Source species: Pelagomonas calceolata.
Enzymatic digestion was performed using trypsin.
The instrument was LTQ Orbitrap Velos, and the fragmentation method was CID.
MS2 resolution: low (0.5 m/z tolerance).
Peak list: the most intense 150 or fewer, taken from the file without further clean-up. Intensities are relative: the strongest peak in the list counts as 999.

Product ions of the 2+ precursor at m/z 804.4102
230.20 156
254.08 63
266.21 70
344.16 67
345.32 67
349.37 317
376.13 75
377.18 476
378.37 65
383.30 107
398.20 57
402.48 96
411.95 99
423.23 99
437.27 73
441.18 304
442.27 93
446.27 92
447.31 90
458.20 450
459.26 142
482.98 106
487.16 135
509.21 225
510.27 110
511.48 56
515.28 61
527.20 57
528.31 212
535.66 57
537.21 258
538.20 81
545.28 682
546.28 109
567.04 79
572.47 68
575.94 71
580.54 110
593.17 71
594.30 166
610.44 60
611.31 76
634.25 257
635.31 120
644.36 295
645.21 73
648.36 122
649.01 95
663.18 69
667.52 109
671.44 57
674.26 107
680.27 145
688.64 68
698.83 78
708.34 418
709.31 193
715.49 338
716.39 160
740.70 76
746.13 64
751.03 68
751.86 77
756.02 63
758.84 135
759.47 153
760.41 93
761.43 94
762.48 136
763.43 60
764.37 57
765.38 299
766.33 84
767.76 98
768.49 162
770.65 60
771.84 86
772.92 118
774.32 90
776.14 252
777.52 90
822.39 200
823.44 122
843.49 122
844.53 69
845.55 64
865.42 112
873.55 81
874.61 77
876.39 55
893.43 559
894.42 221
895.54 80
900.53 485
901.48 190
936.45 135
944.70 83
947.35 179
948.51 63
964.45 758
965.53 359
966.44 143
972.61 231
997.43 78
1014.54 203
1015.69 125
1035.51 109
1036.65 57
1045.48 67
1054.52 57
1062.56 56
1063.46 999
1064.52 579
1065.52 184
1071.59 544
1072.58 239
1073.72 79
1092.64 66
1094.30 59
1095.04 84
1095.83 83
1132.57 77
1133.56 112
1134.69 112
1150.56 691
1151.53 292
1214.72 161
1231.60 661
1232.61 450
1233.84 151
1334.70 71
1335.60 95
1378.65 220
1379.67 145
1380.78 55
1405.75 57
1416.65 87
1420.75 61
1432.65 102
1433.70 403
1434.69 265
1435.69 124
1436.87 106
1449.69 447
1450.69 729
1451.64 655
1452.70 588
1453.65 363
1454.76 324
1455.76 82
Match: [TMT6plex]-FC[Carbamidomethyl]GNGGAAVSPSVR
Match probability: 0.99
PTMs: a TMT 6/10/11-plex tag on the N-terminus and carbamidomethylation on C2
Elemental formula: C65[13C]4H111N20[15N]O21S
Theoretical neutral mass: 1606.8089 Da
Precursor mass error: -1.9 ppm
Explained intensity: 54%
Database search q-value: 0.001
Neutral mass: 1606.806 Da
Residues whose order the peaks leave open: P11-S12
Explained peaks:
458.20 → y4
545.28 → y5
644.36 → y6
715.49 → y7
843.49 → y9
900.53 → y10
1014.54 → y11
1071.59 → y12
1231.60 → y13
377.18 → b1
537.21 → b2
594.30 → b3
708.34 → b4
765.38 → b5
822.39 → b6
893.43 → b7
964.45 → b8
1063.46 → b9
1150.56 → b10
1334.70 → b12
1433.70 → b13
344.16 → y3-NH3
528.31 → y5-NH3
997.43 → y11-NH3
1054.52 → y12-NH3
876.39 → b7-NH3
1045.48 → b9-H2O
1132.57 → b10-H2O
1133.56 → b10-NH3
1416.65 → b13-NH3
509.21 → a2
680.27 → a4
865.42 → a7
1405.75 → a13
349.37 → a1 or y7-H2O^2
378.37 → b1 iso1
459.26 → y4 iso1
538.20 → b2 iso1
546.28 → y5 iso1
645.21 → y6 iso1
709.31 → b4 iso1
716.39 → y7 iso1
766.33 → b5 iso1
823.44 → b6 iso1
844.53 → y9 iso1
894.42 → b7 iso1
901.48 → y10 iso1
965.53 → b8 iso1
1015.69 → y11 iso1
1064.52 → b9 iso1
1072.58 → y12 iso1
1151.53 → b10 iso1
1232.61 → y13 iso1
1434.69 → b13 iso1